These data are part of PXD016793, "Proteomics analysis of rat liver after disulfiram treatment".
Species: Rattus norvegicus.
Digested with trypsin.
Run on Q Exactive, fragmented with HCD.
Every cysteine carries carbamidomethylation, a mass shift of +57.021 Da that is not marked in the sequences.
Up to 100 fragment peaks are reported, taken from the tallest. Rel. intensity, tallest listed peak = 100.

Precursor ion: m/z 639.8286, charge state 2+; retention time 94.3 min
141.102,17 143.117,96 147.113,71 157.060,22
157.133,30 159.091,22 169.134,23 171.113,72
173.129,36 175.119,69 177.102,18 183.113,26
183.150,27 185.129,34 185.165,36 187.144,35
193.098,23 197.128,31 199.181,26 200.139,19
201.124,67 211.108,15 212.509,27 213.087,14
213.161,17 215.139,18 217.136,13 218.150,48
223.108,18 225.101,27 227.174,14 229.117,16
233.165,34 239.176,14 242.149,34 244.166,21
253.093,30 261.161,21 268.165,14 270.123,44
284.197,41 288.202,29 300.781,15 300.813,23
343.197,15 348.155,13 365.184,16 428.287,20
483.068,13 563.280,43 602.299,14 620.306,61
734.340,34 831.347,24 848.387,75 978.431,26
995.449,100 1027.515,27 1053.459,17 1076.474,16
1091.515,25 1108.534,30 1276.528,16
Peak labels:
mz,ion
143.117,a2
147.113,y1
159.091,W immonium
171.113,b2
284.197,b3
348.155,y2-17
365.184,y2
563.280,y4
602.299,y5-18
620.306,y5
734.340,y6
831.347,y7-17
848.387,y7
978.431,y8-17
995.449,y8
1091.515,y9-17
1108.534,y9
Putative peptide: GIIFNNGPTW[Dioxidation]K
Posterior probability: 90%
Could also be: nothing close
Mods: dioxidation on W10; Chemical formula: C59H87N15O17; Precursor mass error: +1.7 ppm; Cleavages seen: 8 of 10; Neutral mass: 1277.643 Da